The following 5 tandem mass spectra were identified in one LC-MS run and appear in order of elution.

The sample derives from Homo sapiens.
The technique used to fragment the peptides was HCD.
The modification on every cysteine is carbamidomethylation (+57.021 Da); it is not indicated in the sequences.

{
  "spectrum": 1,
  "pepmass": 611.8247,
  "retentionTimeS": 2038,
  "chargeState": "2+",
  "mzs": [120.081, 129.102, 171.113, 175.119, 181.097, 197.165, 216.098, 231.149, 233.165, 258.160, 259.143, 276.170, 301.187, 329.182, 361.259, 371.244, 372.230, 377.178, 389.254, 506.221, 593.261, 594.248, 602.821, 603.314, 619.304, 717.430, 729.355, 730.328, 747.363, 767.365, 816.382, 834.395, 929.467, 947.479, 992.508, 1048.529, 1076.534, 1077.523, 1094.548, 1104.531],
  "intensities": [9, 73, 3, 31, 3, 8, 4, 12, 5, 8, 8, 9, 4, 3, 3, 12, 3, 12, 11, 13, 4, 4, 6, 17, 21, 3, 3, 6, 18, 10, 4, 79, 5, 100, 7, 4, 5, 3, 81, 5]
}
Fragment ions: 175.12 y1 | 377.18 y3 | 506.22 y4 | 619.30 y5 | 747.36 y6 | 834.40 y7 | 947.48 y8 | 1094.55 y9 | 276.17 b2 | 389.25 b3 | 717.43 b6 | 1048.53 b9 | 729.36 y6-18 | 816.38 y7-18 | 929.47 y8-18 | 1076.53 y9-18 | 1077.52 y9-17 | 258.16 b2-18 | 259.14 b2-17 | 371.24 b3-18 | 372.23 b3-17 | 361.26 a3 | 602.82 p-18(2+) | 603.31 p-17(2+) | 216.10 internal-SQ | 329.18 internal-LSQ | 120.08 immonium F
Plausible peptides: {"KFLSQIESDR": "99%"}
Modified residues: none; Calculated mass: 1221.6354 Da; Explained intensity: 77%; Residues whose order the peaks leave open: S8-D9

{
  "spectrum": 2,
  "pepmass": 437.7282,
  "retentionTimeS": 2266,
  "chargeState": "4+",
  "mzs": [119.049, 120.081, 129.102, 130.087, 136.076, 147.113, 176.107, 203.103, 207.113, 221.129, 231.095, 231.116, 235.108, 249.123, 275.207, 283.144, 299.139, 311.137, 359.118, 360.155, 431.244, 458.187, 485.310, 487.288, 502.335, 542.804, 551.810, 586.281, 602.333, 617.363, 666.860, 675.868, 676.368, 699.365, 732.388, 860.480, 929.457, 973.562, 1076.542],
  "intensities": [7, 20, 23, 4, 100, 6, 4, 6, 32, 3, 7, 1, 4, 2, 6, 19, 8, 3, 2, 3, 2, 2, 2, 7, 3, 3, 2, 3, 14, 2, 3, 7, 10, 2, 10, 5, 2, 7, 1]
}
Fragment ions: 147.11 y1 | 275.21 y2 | 502.34 y4 | 617.36 y5 | 732.39 y6 | 860.48 y7 | 973.56 y8 | 487.29 y8(2+) | 551.81 y9(2+) | 602.33 y10(2+) | 675.87 y11(2+) | 235.11 b2 | 129.10 y1-18 | 130.09 y1-17 | 485.31 y4-17 | 542.80 y9-18(2+) | 666.86 y11-18(2+) | 207.11 a2 | 203.10 internal-TE-28 | 221.13 internal-FT-28 | 231.10 internal-TE | 249.12 internal-FT | 283.14 internal-YF-28 | 311.14 internal-YF | 359.12 internal-DDQ | 458.19 internal-DDQV | 120.08 immonium F | 136.08 immonium Y | 676.37 y11(2+) iso1
Plausible peptides: {"AYYFTELKDDQVKK": "99%"}
Modified residues: none; Calculated mass: 1746.8829 Da; Explained intensity: 91%; Residues whose order the peaks leave open: A1-Y2, Q11-V12

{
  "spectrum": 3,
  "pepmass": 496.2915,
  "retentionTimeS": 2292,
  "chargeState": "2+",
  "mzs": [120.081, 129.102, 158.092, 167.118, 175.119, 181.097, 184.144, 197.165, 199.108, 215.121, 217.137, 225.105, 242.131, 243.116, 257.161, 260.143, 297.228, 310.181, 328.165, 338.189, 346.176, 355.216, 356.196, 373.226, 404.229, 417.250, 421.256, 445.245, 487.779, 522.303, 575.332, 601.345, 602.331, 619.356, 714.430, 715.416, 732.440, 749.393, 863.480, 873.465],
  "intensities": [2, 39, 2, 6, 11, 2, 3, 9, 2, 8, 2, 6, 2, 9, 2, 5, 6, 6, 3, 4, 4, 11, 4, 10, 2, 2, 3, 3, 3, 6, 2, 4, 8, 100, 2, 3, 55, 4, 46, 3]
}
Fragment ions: 175.12 y1 | 421.26 y3 | 522.30 y4 | 619.36 y5 | 310.18 y5(2+) | 732.44 y6 | 863.48 y7 | 260.14 b2 | 373.23 b3 | 158.09 y1-17 | 257.16 y2-17 | 404.23 y3-17 | 601.35 y5-18 | 602.33 y5-17 | 714.43 y6-18 | 715.42 y6-17 | 242.13 b2-18 | 243.12 b2-17 | 355.22 b3-18 | 356.20 b3-17 | 487.78 p-17(2+) | 181.10 internal-PT-18 | 199.11 internal-PT | 328.17 internal-PTF-18 | 346.18 internal-PTF | 445.25 internal-PTFV | 120.08 immonium F
Plausible peptides: {"KMLPTFVR": "99%"}
Modified residues: none; Calculated mass: 990.5685 Da; Explained intensity: 77%; Residues whose order the peaks leave open: F6-V7

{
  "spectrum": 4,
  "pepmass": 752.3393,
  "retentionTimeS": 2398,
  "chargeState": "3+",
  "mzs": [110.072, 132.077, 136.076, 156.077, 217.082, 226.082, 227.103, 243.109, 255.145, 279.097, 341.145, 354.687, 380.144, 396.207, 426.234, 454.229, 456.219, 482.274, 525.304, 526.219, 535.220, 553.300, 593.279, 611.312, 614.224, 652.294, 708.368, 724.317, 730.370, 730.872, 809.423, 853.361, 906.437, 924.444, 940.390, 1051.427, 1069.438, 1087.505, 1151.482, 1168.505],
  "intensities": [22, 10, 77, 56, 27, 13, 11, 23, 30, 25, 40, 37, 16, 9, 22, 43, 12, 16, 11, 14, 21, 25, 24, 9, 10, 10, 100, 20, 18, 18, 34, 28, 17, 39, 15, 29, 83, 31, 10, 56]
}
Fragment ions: 156.08 y1 | 255.15 y2 | 482.27 y4 | 611.31 y5 | 708.37 y6 | 354.69 y6(2+) | 924.44 y8 | 1087.51 y9 | 243.11 b2 | 456.22 b4 | 593.28 b5 | 724.32 b6 | 853.36 b7 | 940.39 b8 | 1069.44 b9 | 535.22 b9(2+) | 1168.51 b10 | 396.21 y7-18(2+) | 906.44 y8-18 | 226.08 b2-17 | 1051.43 b9-18 | 526.22 b9-18(2+) | 1151.48 b10-17 | 217.08 internal-ES | 227.10 internal-PE | 279.10 internal-YD | 341.15 internal-PEN | 380.14 internal-YDT | 454.23 internal-PENI | 553.30 internal-PENIV | 110.07 immonium H | 136.08 immonium Y
Plausible peptides: {"NQNVHMESEVYDTPENIVH": "99%"}
Modified residues: none; Calculated mass: 2253.9961 Da; Explained intensity: 88%; Residues whose order the peaks leave open: N1-Q2, N3-V4, D12-T13, N16-I17

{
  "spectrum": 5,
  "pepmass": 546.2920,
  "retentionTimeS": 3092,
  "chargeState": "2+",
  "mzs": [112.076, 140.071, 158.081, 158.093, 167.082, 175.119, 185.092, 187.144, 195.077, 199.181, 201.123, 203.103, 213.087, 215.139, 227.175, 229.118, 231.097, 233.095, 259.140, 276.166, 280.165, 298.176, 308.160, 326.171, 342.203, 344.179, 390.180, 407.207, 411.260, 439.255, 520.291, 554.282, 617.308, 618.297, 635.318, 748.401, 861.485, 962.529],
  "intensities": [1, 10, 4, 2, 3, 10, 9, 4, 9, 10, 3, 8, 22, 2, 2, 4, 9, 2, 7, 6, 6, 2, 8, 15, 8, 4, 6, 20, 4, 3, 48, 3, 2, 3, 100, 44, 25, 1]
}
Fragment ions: 175.12 y1 | 276.17 y2 | 407.21 y3 | 520.29 y4 | 635.32 y5 | 748.40 y6 | 861.49 y7 | 962.53 y8 | 231.10 b2 | 344.18 b3 | 158.09 y1-17 | 259.14 y2-17 | 390.18 y3-17 | 617.31 y5-18 | 618.30 y5-17 | 213.09 b2-18 | 326.17 b3-18 | 439.26 b4-18 | 554.28 b5-18 | 203.10 a2 | 187.14 internal-TL-28 | 199.18 internal-LI-28 | 201.12 internal-ID-28 | 215.14 internal-TL | 227.18 internal-LI | 229.12 internal-ID | 233.10 internal-MT | 342.20 internal-LID
Plausible peptides: {"ETLIDIMTR": "99%"}
Modified residues: none; Calculated mass: 1090.5692 Da; Explained intensity: 87%; Residues whose order the peaks leave open: none